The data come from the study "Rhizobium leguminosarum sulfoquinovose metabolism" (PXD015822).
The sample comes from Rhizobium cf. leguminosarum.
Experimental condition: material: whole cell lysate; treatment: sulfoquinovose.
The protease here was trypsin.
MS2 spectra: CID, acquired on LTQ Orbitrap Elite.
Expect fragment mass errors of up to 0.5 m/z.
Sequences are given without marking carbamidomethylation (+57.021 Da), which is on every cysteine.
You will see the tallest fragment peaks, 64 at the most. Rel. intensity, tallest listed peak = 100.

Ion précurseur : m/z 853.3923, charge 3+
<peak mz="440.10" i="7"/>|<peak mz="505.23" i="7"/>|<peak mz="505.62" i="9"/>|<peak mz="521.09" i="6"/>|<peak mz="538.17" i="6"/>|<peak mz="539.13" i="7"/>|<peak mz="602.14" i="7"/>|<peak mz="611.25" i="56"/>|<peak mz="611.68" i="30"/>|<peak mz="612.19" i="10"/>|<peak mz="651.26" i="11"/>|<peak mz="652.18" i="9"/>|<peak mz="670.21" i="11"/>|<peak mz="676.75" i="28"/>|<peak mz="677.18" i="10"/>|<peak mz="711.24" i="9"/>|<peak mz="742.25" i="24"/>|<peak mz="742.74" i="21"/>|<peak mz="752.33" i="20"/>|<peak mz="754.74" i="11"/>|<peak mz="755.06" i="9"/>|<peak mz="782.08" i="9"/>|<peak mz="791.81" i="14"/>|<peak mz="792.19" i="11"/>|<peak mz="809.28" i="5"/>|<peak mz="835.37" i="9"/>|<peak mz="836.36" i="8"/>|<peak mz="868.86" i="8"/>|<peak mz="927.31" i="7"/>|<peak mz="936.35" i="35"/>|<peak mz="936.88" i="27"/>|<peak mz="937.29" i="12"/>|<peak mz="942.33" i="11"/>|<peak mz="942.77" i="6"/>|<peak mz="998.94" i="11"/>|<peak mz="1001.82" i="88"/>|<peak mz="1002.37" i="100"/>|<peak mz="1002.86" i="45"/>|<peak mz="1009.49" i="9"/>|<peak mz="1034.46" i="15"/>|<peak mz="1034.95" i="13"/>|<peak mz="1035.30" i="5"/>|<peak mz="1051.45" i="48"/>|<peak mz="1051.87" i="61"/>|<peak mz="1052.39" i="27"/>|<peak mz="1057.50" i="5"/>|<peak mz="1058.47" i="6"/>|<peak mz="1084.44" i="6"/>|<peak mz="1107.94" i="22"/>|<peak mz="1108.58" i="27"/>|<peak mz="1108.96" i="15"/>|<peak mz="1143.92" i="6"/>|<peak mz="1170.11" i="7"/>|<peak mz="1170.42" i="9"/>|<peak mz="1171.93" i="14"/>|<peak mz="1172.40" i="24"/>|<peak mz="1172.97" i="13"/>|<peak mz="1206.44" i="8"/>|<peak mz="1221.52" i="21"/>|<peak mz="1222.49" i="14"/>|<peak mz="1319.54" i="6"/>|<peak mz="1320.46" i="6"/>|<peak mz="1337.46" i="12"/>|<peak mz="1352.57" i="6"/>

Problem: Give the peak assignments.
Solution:
- 752.33: y7
- 1009.49: y10 +GVT
- 505.23: y10(2+)
- 1221.52: y12 +PD
- 611.25: y12(2+)
- 1352.57: y13 +M
- 676.75: y13(2+)
- 742.25: y14(2+) +M
- 791.81: y15(2+) +V
- 936.35: y17(2+) +CE
- 1002.37: y18(2+) +M
- 1051.87: y19(2+) +V
- 1107.94: y20(2+) +L
- 1143.92: y21(2+) +A
- 1172.40: y22(2+) +G
- 1206.44: b11
- 1337.46: b12 +M
- 835.37: y8-18
- 927.31: y17-18(2+)
- 440.10: b5-17
- 539.13: b6-17
- 1057.50: b10-18
- 1058.47: b10-17
- 1319.54: b12-18
- 1320.46: b12-17
- 1222.49: y12 M+1

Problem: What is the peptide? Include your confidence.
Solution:
#1 TNGALVMCEVMMPDGVTPHASNAR, 99%

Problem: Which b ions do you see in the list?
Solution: b11 and b12.

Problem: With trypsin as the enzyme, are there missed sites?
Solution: None.

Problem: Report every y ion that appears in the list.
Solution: y7, y10, y12, y13, y14, y15, y17, y18, y19, y20, y21 and y22.